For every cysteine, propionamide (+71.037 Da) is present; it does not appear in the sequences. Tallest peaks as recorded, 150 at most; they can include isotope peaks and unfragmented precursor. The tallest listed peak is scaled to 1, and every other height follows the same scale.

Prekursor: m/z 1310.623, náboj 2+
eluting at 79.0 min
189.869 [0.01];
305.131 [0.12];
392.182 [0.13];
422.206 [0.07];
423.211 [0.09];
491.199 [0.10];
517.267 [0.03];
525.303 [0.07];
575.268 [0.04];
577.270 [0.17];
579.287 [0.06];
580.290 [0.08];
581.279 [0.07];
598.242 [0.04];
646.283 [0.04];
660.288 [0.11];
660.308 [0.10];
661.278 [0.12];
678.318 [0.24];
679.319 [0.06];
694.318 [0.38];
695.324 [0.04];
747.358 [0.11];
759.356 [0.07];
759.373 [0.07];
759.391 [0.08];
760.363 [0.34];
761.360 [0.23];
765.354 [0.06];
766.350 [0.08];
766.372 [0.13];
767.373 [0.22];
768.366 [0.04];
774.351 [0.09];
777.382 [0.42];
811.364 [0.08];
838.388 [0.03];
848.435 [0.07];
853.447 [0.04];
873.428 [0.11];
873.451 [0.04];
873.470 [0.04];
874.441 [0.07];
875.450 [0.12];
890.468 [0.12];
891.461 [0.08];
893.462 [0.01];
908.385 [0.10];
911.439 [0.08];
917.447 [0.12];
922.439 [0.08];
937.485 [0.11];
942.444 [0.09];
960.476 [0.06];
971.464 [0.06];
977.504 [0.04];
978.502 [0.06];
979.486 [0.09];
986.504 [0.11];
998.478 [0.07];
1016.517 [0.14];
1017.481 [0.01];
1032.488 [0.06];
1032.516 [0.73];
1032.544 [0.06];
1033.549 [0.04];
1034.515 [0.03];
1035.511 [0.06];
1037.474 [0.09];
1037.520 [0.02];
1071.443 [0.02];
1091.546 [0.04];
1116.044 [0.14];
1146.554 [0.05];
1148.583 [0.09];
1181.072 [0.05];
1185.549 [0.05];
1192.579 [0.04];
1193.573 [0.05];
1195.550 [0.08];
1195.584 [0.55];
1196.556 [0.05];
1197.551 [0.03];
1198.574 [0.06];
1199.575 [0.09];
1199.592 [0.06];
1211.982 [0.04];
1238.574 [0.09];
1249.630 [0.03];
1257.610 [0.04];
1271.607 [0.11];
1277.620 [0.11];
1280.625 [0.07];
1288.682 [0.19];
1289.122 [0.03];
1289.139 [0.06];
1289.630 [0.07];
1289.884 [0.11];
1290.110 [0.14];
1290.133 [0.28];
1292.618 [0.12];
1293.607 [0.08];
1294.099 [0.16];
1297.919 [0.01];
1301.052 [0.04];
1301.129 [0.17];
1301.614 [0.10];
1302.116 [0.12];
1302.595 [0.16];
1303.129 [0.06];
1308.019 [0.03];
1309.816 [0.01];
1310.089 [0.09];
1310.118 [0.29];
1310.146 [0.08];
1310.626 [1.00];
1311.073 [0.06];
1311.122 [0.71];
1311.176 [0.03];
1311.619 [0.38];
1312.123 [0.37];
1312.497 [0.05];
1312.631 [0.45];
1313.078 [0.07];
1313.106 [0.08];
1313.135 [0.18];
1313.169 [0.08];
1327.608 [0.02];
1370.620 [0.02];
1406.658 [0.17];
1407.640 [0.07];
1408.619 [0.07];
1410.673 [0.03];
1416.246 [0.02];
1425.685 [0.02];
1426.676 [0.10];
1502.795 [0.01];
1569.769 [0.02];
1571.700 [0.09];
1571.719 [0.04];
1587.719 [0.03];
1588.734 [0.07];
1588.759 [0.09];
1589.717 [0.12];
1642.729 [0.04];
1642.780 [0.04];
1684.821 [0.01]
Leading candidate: DLYANTVLSGGSTM[Oxidation]YPGIADRM[Oxidation]QK 90%
Matched intensity: 37% | Protein match: Beta-actin-like protein 2 (ACTBL2, Q562R1) | Stretches of unproven order: D1-Y3, A4-N5, S12-M14, P16-R21, M22-K24
Ions assigned: 392.182 -> b3; 422.206 -> y3; 577.270 -> b5; 660.308 -> b6-H2O; 661.278 -> b6-NH3; 678.318 -> b6; 679.319 -> b6 iso1; 747.358 -> y6-NH3; 759.373 -> b7-H2O; 760.363 -> b7-NH3; 761.360 -> b7-NH3 iso1; 765.354 -> y13²⁺; 777.382 -> b7; 873.428 -> b8-NH3; 890.468 -> b8; 917.447 -> y8-NH3; 922.439 -> y17²⁺; 960.476 -> b9-NH3; 977.504 -> b9; 1016.517 -> b10-H2O; 1017.481 -> b10-NH3; 1034.515 -> b10; 1091.546 -> b11; 1301.614 -> prec-H2O²⁺; 1302.116 -> prec-H2O²⁺ iso1; 1310.626 -> prec²⁺; 1311.122 -> prec²⁺ iso1; 1311.619 -> prec²⁺ iso2; 1312.123 -> prec²⁺ iso3; 1408.619 -> b14-H2O; 1425.685 -> y12-NH3; 1426.676 -> b14; 1571.700 -> b15-H2O; 1589.717 -> b15

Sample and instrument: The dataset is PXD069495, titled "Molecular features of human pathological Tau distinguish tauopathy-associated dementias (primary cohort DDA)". This one is from Homo sapiens. Conditions of this sample: material: cerebral cortex; clinical group: Alzheimer disease; extract: sarkosyl-insoluble fraction. The protease used was trypsin. Instrument for these spectra: timsTOF Pro.